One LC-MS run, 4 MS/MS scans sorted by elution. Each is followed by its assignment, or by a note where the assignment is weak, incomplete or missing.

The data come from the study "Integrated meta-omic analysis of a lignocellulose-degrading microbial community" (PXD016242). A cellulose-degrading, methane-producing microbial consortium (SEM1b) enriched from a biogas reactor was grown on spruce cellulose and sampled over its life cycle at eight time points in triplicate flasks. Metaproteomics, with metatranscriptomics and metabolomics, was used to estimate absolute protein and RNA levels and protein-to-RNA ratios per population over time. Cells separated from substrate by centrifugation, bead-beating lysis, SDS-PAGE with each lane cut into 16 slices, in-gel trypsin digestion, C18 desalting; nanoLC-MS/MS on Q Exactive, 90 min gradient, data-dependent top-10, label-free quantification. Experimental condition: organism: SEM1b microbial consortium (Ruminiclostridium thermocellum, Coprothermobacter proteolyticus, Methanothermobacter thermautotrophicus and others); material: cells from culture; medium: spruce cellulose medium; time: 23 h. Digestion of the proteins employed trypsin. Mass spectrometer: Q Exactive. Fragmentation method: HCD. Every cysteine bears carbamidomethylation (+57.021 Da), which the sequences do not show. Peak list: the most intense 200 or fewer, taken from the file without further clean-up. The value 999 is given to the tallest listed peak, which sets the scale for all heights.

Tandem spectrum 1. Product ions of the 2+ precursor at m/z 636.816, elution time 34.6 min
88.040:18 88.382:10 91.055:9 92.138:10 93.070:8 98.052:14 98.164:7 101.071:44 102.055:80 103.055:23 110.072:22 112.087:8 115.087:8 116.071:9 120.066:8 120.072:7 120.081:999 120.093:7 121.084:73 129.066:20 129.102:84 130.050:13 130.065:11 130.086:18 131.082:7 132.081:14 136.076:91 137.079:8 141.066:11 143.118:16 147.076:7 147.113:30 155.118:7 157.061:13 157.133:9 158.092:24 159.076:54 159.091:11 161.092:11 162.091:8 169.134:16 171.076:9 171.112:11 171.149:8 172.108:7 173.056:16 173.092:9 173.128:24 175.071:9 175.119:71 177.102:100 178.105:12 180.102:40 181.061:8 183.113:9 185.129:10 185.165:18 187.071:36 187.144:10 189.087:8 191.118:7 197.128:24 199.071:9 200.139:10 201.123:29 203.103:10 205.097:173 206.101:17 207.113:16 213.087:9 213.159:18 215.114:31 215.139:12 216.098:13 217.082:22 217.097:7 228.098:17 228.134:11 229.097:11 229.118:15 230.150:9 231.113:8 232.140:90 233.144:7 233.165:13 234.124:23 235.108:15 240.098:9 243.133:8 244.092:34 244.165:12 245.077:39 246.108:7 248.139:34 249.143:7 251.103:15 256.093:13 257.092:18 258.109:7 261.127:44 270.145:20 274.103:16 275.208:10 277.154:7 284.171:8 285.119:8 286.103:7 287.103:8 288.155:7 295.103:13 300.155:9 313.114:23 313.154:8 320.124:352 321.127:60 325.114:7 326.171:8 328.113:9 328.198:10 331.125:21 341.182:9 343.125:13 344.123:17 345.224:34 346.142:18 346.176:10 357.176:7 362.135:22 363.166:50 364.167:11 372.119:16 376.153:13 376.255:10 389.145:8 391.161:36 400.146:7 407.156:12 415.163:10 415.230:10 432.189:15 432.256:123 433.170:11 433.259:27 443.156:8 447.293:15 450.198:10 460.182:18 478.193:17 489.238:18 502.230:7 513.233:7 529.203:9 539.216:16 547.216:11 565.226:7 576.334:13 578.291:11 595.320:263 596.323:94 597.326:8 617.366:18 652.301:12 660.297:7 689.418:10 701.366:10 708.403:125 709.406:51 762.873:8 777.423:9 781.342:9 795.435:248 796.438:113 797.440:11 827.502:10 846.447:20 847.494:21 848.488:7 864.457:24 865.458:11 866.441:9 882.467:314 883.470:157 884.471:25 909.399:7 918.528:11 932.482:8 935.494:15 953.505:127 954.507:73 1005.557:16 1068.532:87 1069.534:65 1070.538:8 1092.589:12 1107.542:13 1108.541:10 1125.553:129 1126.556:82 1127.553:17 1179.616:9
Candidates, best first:
#1 FGN(+0.98)ASSIYSIGR [99%]
Fragment matches:
- 112.087: immonium R-NH3
- 120.081: immonium F
- 121.084: immonium F iso1
- 131.082: internal AS-CO
- 136.076: immonium Y
- 137.079: immonium Y iso1
- 141.066: internal AS-H2O
- 143.118: internal IG-CO
- 147.076: internal SS-CO
- 157.061: internal SS-H2O
- 158.092: y1-NH3
- 159.076: internal AS
- 171.112: internal IG
- 173.056: internal GN(+0.98)
- 173.128: internal SI-CO
- 175.071: internal SS
- 175.119: y1
- 177.102: a2
- 178.105: a2 iso1
- 183.113: internal SI-H2O
- 187.071: internal N(+0.98)A
- 201.123: internal SI
- 205.097: b2
- 206.101: b2 iso1
- 215.114: y2-NH3
- 228.098: internal ASS-H2O
- 232.140: y2
- 233.144: y2 iso1
- 244.092: internal GN(+0.98)A
- 246.108: internal ASS
- 251.103: internal YS
- 256.093: internal N(+0.98)AS-H2O
- 270.145: internal SSI-H2O
- 274.103: internal N(+0.98)AS
- 277.154: internal IY
- 288.155: internal SSI
- 320.124: b3
- 321.127: b3 iso1
- 328.198: y3-NH3
- 331.125: internal GN(+0.98)AS
- 345.224: y3
- 363.166: a4
- 364.167: a4 iso1
- 391.161: b4
- 415.230: y4-NH3
- 432.256: y4
- 433.259: y4 iso1
- 450.198: a5
- 460.182: b5-H2O
- 478.193: b5
- 547.216: b6-H2O
- 565.226: b6
- 578.291: y5-NH3
- 595.320: y5
- 596.323: y5 iso1
- 597.326: y5 iso2
- 660.297: b7-H2O
- 708.403: y6
- 709.406: y6 iso1
- 777.423: y7-H2O
- 795.435: y7
- 796.438: y7 iso1
- 797.440: y7 iso2
- 864.457: y8-H2O
- 865.458: y8-H2O iso1
- 882.467: y8
- 883.470: y8 iso1
- 884.471: y8 iso2
- 935.494: y9-H2O
- 953.505: y9
- 954.507: y9 iso1
- 1068.532: y10
- 1069.534: y10 iso1
- 1070.538: y10 iso2
- 1107.542: y11-H2O
- 1108.541: y11-H2O iso1
- 1125.553: y11
- 1126.556: y11 iso1
- 1127.553: y11 iso2

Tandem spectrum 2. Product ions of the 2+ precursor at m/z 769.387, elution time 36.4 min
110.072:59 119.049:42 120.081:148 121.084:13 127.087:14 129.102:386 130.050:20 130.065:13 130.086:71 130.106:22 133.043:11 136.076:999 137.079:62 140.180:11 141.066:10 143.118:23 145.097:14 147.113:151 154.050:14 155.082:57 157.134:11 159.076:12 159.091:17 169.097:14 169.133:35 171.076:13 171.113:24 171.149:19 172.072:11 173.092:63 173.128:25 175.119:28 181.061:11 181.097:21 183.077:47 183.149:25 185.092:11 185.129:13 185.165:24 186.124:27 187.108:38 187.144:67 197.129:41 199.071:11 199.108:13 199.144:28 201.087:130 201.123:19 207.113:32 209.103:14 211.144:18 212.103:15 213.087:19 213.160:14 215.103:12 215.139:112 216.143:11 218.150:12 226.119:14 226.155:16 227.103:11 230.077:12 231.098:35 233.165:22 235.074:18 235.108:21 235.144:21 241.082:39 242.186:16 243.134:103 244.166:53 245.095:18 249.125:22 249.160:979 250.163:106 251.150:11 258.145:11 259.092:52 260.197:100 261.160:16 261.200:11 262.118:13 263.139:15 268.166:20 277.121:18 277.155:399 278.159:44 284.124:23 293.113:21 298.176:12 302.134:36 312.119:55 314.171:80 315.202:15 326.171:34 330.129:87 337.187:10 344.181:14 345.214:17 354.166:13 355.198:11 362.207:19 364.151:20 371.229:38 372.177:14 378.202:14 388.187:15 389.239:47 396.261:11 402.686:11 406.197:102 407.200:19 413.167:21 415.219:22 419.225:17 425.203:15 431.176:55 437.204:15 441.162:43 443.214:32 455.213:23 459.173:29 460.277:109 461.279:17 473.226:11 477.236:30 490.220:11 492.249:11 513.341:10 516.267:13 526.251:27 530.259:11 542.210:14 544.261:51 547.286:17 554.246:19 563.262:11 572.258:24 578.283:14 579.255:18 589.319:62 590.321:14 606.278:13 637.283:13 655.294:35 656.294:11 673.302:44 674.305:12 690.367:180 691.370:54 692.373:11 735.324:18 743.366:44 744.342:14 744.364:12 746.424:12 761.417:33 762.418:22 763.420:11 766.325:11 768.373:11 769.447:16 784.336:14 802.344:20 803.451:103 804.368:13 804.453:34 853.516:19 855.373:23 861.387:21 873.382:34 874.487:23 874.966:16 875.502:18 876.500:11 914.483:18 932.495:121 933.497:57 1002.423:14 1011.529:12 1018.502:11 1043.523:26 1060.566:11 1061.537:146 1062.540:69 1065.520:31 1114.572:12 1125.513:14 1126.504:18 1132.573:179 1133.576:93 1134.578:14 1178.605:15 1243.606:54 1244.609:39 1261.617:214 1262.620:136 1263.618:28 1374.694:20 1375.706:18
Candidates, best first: unassigned

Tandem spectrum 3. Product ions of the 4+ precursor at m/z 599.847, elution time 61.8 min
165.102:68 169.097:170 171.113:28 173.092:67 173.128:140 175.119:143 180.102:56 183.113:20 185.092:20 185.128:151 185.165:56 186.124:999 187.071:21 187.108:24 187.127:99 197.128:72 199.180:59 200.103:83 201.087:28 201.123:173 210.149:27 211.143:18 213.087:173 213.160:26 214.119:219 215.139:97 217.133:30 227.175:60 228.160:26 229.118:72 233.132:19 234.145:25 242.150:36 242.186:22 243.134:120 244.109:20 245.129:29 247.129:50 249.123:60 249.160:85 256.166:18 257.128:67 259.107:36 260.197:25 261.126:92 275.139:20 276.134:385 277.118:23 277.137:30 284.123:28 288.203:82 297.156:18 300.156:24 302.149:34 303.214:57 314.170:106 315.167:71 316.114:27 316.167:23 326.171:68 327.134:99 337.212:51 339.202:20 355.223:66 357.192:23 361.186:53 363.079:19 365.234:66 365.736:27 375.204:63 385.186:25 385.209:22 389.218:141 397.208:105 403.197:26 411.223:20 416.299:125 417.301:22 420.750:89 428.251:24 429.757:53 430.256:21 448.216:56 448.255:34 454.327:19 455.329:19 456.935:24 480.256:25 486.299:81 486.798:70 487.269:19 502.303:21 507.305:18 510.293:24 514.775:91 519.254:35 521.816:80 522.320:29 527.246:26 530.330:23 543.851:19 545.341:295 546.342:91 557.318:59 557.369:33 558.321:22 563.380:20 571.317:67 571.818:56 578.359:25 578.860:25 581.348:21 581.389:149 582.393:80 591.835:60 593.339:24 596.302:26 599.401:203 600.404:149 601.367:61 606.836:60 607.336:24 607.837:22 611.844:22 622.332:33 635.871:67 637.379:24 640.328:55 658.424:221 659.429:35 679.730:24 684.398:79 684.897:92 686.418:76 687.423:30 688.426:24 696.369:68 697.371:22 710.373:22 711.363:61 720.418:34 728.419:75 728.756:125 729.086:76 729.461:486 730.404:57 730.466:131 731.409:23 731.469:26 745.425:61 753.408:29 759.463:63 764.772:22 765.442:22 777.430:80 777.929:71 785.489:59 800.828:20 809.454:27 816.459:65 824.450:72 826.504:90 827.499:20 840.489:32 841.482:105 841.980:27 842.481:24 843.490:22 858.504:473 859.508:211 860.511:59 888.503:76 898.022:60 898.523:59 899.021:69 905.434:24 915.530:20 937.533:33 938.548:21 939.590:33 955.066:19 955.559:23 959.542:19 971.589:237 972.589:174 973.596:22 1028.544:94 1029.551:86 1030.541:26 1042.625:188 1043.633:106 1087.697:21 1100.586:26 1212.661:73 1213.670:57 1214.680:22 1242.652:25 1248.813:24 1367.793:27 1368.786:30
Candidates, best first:
#1 NVFQIIKDAPDIALQ(+0.98)AIELRK [99%]
Fragment matches:
- 169.097: internal AP
- 173.092: internal Q(+0.98)A-CO
- 185.092: internal PD-CO
- 185.128: internal IA
- 186.124: a2
- 187.071: internal DA
- 187.127: a2 iso1
- 199.180: internal II-CO
- 201.087: internal Q(+0.98)A
- 201.123: internal DI-CO
- 213.087: internal PD
- 214.119: b2
- 215.139: internal LQ(+0.98)-CO
- 227.175: internal II
- 229.118: internal DI
- 242.150: internal QI
- 242.186: internal IK
- 243.134: internal LQ(+0.98)
- 276.134: internal FQ
- 277.137: internal FQ iso1
- 284.123: internal DAP
- 300.156: internal DIA
- 303.214: y2
- 314.170: internal ALQ(+0.98)
- 315.167: internal KDA
- 316.167: internal KDA iso1
- 326.171: internal PDI
- 361.186: b3
- 365.234: y6²⁺
- 365.736: y6²⁺ iso1
- 375.204: internal VFQ
- 385.209: internal ALQ(+0.98)A
- 389.218: internal FQI
- 397.208: internal APDI
- 416.299: y3
- 417.301: y3 iso1
- 420.750: y7-H2O²⁺
- 428.251: internal IKDA
- 429.757: y7²⁺
- 430.256: y7²⁺ iso1
- 486.299: y8²⁺
- 486.798: y8²⁺ iso1
- 502.303: internal FQII
- 510.293: internal PDIAL
- 521.816: y9²⁺
- 522.320: y9²⁺ iso1
- 545.341: y4
- 546.342: y4 iso1
- 578.359: y10²⁺
- 578.860: y10²⁺ iso1
- 635.871: y11²⁺
- 658.424: y5
- 659.429: y5 iso1
- 684.398: y12²⁺
- 684.897: y12²⁺ iso1
- 728.419: y19³⁺
- 728.756: y19³⁺ iso1
- 729.086: y19³⁺ iso2
- 729.461: y6
- 730.466: y6 iso1
- 731.469: y6 iso2
- 777.430: y14²⁺
- 777.929: y14²⁺ iso1
- 840.489: y7-H2O
- 841.482: y15²⁺
- 841.980: y15²⁺ iso1
- 842.481: y15²⁺ iso2
- 858.504: y7
- 859.508: y7 iso1
- 860.511: y7 iso2
- 898.022: y16²⁺
- 898.523: y16²⁺ iso1
- 899.021: y16²⁺ iso2
- 971.589: y8
- 972.589: y8 iso1
- 973.596: y8 iso2
- 1042.625: y9
- 1043.633: y9 iso1
- 1367.793: y12
- 1368.786: y12 iso1

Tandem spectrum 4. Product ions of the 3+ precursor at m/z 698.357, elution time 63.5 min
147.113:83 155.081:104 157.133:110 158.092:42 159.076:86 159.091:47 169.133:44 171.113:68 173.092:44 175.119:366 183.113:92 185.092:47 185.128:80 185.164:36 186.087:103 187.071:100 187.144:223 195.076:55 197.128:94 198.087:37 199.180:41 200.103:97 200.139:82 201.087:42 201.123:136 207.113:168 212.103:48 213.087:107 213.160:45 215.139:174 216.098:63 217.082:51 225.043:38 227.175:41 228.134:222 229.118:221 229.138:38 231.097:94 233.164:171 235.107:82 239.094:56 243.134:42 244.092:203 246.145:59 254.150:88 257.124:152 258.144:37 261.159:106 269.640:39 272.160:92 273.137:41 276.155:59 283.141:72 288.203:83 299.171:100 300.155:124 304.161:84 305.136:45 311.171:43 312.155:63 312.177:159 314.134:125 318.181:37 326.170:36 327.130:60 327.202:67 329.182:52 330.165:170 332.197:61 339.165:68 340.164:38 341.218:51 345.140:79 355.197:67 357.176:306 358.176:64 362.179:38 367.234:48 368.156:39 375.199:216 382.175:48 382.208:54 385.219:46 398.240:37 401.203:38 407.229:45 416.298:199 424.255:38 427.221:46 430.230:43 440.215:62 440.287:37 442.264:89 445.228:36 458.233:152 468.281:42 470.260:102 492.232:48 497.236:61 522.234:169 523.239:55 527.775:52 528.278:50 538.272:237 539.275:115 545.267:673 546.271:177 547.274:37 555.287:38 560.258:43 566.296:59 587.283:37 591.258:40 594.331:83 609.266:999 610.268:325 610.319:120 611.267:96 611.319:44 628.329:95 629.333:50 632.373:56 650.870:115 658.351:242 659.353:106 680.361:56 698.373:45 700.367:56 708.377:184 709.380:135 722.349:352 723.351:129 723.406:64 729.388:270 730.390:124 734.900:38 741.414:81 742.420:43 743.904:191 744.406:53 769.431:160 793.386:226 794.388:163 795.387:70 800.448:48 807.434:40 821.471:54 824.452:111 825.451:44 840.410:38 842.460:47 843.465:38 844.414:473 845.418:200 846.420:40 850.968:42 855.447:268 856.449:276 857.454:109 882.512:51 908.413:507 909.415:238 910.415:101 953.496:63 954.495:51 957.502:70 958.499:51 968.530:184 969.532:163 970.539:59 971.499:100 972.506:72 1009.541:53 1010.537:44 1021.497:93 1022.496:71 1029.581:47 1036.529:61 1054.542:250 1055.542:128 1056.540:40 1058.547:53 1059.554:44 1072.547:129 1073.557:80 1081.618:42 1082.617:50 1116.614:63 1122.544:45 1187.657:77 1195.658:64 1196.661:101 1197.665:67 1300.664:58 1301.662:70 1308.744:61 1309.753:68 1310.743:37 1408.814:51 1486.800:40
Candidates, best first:
#1 LN(+0.98)QIGTLTETLDAISM(+15.99)AER [60%]
#2 LNQ(+0.98)IGTLTETLDAISM(+15.99)AER [40%]
Fragment matches, assuming the first:
- 158.092: y1-NH3
- 175.119: y1
- 201.123: a2
- 229.118: b2
- 254.150: internal IGT-H2O
- 272.160: internal IGT
- 273.137: y5-CH4SO²⁺
- 299.171: internal QIG
- 300.155: internal LDA
- 304.161: y2
- 305.136: y5²⁺
- 312.155: internal TLD-H2O
- 329.182: a3
- 330.165: internal TLD
- 339.165: b3-H2O
- 357.176: b3
- 358.176: b3 iso1
- 375.199: y3
- 401.203: internal TLDA
- 442.264: a4
- 445.228: internal TLTE
- 458.233: y4-CH4SO
- 470.260: b4
- 522.234: y4
- 523.239: y4 iso1
- 545.267: y5-CH4SO
- 546.271: y5-CH4SO iso1
- 547.274: y5-CH4SO iso2
- 591.258: y5-H2O
- 609.266: y5
- 610.268: y5 iso1
- 610.319: b6-H2O
- 611.267: y5 iso2
- 611.319: b6-H2O iso1
- 628.329: b6
- 629.333: b6 iso1
- 658.351: y6-CH4SO
- 659.353: y6-CH4SO iso1
- 722.349: y6
- 723.351: y6 iso1
- 723.406: b7-H2O
- 729.388: y7-CH4SO
- 730.390: y7-CH4SO iso1
- 741.414: b7
- 742.420: b7 iso1
- 793.386: y7
- 794.388: y7 iso1
- 795.387: y7 iso2
- 824.452: b8-H2O
- 825.451: b8-H2O iso1
- 842.460: b8
- 843.465: b8 iso1
- 844.414: y8-CH4SO
- 845.418: y8-CH4SO iso1
- 846.420: y8-CH4SO iso2
- 908.413: y8
- 909.415: y8 iso1
- 910.415: y8 iso2
- 953.496: b9-H2O
- 954.495: b9-H2O iso1
- 957.502: y9-CH4SO
- 958.499: y9-CH4SO iso1
- 971.499: b9
- 972.506: b9 iso1
- 1021.497: y9
- 1022.496: y9 iso1
- 1054.542: b10-H2O
- 1055.542: b10-H2O iso1
- 1056.540: b10-H2O iso2
- 1058.547: y10-CH4SO
- 1059.554: y10-CH4SO iso1
- 1072.547: b10
- 1073.557: b10 iso1
- 1122.544: y10
- 1300.664: b12
- 1301.662: b12 iso1